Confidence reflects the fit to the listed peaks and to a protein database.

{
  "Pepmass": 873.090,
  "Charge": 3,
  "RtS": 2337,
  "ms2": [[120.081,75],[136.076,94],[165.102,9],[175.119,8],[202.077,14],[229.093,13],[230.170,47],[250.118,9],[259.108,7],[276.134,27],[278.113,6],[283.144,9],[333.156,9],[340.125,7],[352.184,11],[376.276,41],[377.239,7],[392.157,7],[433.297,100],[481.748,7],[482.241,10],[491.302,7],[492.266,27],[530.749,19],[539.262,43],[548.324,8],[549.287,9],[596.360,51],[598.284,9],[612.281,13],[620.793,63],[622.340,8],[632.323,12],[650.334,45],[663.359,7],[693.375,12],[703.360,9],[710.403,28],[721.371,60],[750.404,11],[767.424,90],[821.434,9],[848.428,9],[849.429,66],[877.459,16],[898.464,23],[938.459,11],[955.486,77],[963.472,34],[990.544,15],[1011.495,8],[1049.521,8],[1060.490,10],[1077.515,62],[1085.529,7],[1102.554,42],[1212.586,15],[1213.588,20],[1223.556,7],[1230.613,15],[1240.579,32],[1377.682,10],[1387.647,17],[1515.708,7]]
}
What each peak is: 376.276 y1+; 433.297 y2+; 596.360 y3+; 710.403 y4+; 767.424 y5+; 898.464 y6+; 955.486 y7+; 1102.554 y8+; 1230.613 y9+; 1377.682 y10+; 377.239 b1+; 492.266 b2+; 549.287 b3+; 650.334 b4+; 721.371 b5+; 849.429 b6+; 963.472 b7+; 1077.515 b8+; 1240.579 b9+; 1387.647 b10+; 1515.708 b11+; 693.375 y4-NH3+; 750.404 y5-NH3+; 938.459 y7-NH3+; 1085.529 y8-NH3+; 1213.588 y9-NH3+; 632.323 b4-H2O+; 703.360 b5-H2O+; 1060.490 b8-NH3+; 1223.556 b9-NH3+; 622.340 a4+; 821.434 a6+; 1049.521 a8+; 1212.586 a9+; 229.093 int(NN); 250.118 int(NY-CO); 276.134 int(FQ); 278.113 int(NY); 333.156 int(QFG); 392.157 int(NNY); 120.081 immonium F; 136.076 immonium Y; 230.170 intact tag
Top hit: (+229.16)-FDGTAQNNYFQFGMGNYGK(+229.16)
Probability correct: 99%
Other contenders: none in contention
Modifications: a TMT 6/10/11-plex tag on the N-terminus and a TMT 6/10/11-plex tag on K19 | Formula: C113[13C]8H171N27[15N]2O34S | Intensity explained: 81% | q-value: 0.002 | Precursor neutral mass: 2616.248 Da | Residues whose order the peaks leave open: none

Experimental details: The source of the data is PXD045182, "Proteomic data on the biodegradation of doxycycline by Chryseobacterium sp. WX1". Source organism: Chryseobacterium sp. P567. Sample conditions: strain: WX1; material: cells; time: 24 h; medium: doxycycline degradation medium. Proteolysis: trypsin. Spectra from Orbitrap Exploris 480, fragmentation method HCD.